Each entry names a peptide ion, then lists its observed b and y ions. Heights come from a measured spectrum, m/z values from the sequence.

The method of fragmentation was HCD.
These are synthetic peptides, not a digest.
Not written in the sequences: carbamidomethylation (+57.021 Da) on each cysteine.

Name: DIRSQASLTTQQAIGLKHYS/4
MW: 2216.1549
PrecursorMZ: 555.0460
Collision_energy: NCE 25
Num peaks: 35
106.050 15 y1
229.118 7 b2
269.113 5 y2
300.659 7 b5 2+
336.177 12 b6 2+
379.693 18 b7 2+
406.172 2 y3
415.891 4 y11 3+
436.235 3 b8 2+
444.751 2 y8 2+
449.574 13 y12 3+
486.759 12 b9 2+
487.268 11 y13 3+
508.780 3 y9 2+
516.279 5 y14 3+
534.267 8 y4
537.283 7 b10 2+
572.809 15 y10 2+
600.310 16 b5
601.312 3 b11 2+
623.333 42 y11 2+
647.351 7 y5
663.689 13 y18 3+
665.341 9 b12 2+
671.347 14 b6
673.857 100 y12 2+
700.860 8 b13 2+
704.373 10 y6
730.399 30 y13 2+
758.379 27 b7
773.915 18 y14 2+
809.433 6 y15 2+
817.457 4 y7
871.463 9 b8
888.494 3 y8

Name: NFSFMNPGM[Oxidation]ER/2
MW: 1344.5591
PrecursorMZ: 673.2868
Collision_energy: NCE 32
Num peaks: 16
175.119 12 y1
262.119 76 b2
303.139 3 y5 2+
304.162 5 y2
349.151 22 b3
360.161 2 y6 2+
451.197 5 y3
496.219 3 b4
508.218 8 y4
605.271 100 y5
627.260 2 b5
719.314 58 y6
741.302 2 b6
850.355 54 y7
997.423 40 y8
1084.455 77 y9

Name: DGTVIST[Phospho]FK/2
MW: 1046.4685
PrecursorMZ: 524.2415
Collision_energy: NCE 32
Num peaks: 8
147.113 58 y1
173.056 11 b2
274.103 49 b3
294.181 31 y2
373.172 11 b4
562.227 25 y4
675.311 100 y5
774.380 43 y6

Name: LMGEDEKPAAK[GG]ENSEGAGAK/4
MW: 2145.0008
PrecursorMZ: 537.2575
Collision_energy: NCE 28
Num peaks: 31
147.113 3 y1
245.132 17 b2
275.171 4 y3
302.153 1 b3
310.156 1 y7 2+
346.208 1 y4
403.230 16 y5
448.557 4 y13 3+
532.273 10 y6
534.269 3 y15 3+
546.223 3 b5
552.768 9 y10 2+
572.611 6 y16 3+
588.286 6 y11 2+
615.626 12 y17 3+
619.305 21 y7
623.805 2 y12 2+
634.633 100 y18 3+
667.306 1 b19 3+
672.331 39 y13 2+
675.265 1 b6
678.313 57 y19 3+
733.348 20 y8
736.379 7 y14 2+
800.900 9 y15 2+
858.413 33 y16 2+
862.390 17 y9
922.935 5 y17 2+
951.445 17 y18 2+
1104.528 1 y10
1343.655 2 y13

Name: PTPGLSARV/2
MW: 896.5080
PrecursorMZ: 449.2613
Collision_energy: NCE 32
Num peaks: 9
199.108 20 b2
345.224 2 y3
350.211 58 y7 2+
400.735 4 y8 2+
432.257 14 y4
545.341 11 y5
602.362 43 y6
699.415 100 y7
800.462 7 y8

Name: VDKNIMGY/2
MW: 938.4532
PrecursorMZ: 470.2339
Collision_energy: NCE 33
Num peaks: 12
182.081 100 y1
215.103 10 b2
239.103 71 y2
343.198 6 b3
370.143 8 y3
457.241 19 b4
570.325 22 b5
597.270 3 y5
701.365 8 b6
725.365 19 y6
758.387 4 b7
840.392 25 y7

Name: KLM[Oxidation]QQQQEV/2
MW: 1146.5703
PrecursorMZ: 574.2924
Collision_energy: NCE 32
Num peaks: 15
118.086 55 y1
242.186 23 b2
247.129 20 y2
259.144 8 b4 2+
323.173 58 b5 2+
375.187 16 y3
387.202 59 b6 2+
389.222 95 b3
451.232 44 b7 2+
515.753 25 b8 2+
517.280 42 b4
645.339 94 b5
773.397 100 b6
901.456 67 b7
1030.499 28 b8

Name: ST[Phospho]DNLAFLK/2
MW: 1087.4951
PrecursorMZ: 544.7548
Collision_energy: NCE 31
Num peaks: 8
147.113 100 y1
260.197 62 y2
269.053 6 b2
407.265 64 y3
478.302 87 y4
591.386 41 y5
705.429 56 y6
820.456 53 y7

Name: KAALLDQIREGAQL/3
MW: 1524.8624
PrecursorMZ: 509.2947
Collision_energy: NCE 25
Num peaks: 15
132.102 27 y1
260.160 3 y2
306.689 2 b6 2+
370.719 2 b7 2+
384.261 5 b4
497.345 5 b5
505.311 7 b9 2+
569.833 4 b10 2+
598.343 12 b11 2+
612.372 5 b6
633.862 88 b12 2+
673.363 3 y6
697.891 100 b13 2+
740.430 7 b7
786.447 1 y7

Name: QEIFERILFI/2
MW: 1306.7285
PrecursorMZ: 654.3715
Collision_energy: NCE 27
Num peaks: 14
132.102 30 y1
258.108 55 b2
279.170 92 y2
371.193 12 b3
458.748 14 b7 2+
515.290 14 b8 2+
588.824 14 b9 2+
661.440 19 y5
790.482 33 y6
937.551 100 y7
1029.573 48 b8
1050.635 92 y8
1176.641 12 b9
1179.677 16 y9

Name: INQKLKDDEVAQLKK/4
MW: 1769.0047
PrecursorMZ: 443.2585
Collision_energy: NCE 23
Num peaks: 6
514.966 14 y13 3+
516.350 7 y4
542.785 21 b9 2+
552.981 100 y14 3+
587.388 7 y5
592.320 7 b10 2+

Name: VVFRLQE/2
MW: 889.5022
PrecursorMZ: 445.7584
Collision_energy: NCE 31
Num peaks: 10
148.060 4 y1
199.144 10 b2
276.119 2 y2
389.203 1 y3
502.314 4 b4
545.304 10 y4
615.398 1 b5
692.373 100 y5
743.456 3 b6
791.441 30 y6

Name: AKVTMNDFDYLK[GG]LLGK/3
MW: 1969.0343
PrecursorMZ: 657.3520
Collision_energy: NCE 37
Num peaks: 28
147.113 23 y1
200.139 47 b2
204.134 100 y2
266.152 1 b5 2+
299.208 34 b3
317.218 60 y3
323.173 1 b6 2+
380.687 2 b7 2+
393.266 4 y6 2+
400.255 11 b4
430.302 62 y4
454.221 2 b8 2+
474.797 3 y7 2+
511.734 1 b9 2+
531.296 15 b5
645.339 6 b6
672.440 72 y5
760.366 37 b7
785.524 38 y6
907.434 4 b8
948.588 22 y7
1022.461 28 b9
1063.615 19 y8
1185.525 6 b10
1210.683 5 y9
1298.609 5 b11
1325.710 4 y10
1439.753 3 y11